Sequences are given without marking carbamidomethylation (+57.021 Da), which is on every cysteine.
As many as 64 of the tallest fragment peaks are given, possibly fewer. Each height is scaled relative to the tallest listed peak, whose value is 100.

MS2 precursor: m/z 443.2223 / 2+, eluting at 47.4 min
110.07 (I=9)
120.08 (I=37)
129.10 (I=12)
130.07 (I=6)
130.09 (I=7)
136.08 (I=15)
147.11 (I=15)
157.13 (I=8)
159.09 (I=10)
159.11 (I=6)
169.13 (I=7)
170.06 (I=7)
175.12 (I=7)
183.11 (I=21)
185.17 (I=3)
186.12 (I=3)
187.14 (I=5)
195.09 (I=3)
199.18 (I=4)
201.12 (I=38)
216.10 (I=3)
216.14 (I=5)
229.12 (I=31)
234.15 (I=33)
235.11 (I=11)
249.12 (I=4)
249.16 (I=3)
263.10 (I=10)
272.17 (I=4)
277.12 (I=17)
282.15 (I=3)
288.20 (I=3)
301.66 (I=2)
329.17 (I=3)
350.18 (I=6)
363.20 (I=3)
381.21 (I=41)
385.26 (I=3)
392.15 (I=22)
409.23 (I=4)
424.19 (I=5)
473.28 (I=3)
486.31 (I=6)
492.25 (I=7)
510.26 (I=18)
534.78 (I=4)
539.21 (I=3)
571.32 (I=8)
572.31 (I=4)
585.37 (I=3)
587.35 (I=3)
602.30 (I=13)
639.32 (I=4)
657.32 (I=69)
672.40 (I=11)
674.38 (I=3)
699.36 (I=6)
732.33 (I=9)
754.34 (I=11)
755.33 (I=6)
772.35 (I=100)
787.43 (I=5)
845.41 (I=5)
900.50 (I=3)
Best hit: LDFEFSK, probability 99%
Modifications: none; Formula: C42H60N8O13; Calculated mass: 884.4280 Da; Precursor error: +2.3 ppm; Intensity explained: 69%; Bonds covered: 6 of 6; Measured neutral mass: 884.430 Da; Order not fixed by the main ion series: none
Annotation: {"imm(F)": 120.08, "y1-H2O": 129.10, "y1-NH3": 130.09, "y1": 147.11, "a2": 201.12, "y2-H2O": 216.14, "b2": 229.12, "y2": 234.15, "internal FS": 235.11, "internal FE-CO": 249.12, "internal DF": 263.10, "internal FE": 277.12, "y5^2": 329.17, "y3-H2O": 363.20, "y3": 381.21, "internal DFE": 392.15, "internal FEF": 424.19, "y4-H2O": 492.25, "y4": 510.26, "internal DFEF": 539.21, "y5-H2O": 639.32, "y5": 657.32, "y6-H2O": 754.34, "y6-NH3": 755.33, "y6": 772.35}

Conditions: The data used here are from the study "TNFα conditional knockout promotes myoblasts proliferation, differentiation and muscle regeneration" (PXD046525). The sample was taken from Mus musculus. The sample: material: primary myoblasts; genotype: floxed control (Tnf flox); time: 2 days differentiation; extract: nuclear protein fraction. Digestion was done with trypsin. Instrument used: Orbitrap Exploris 480. Fragmentation used: HCD.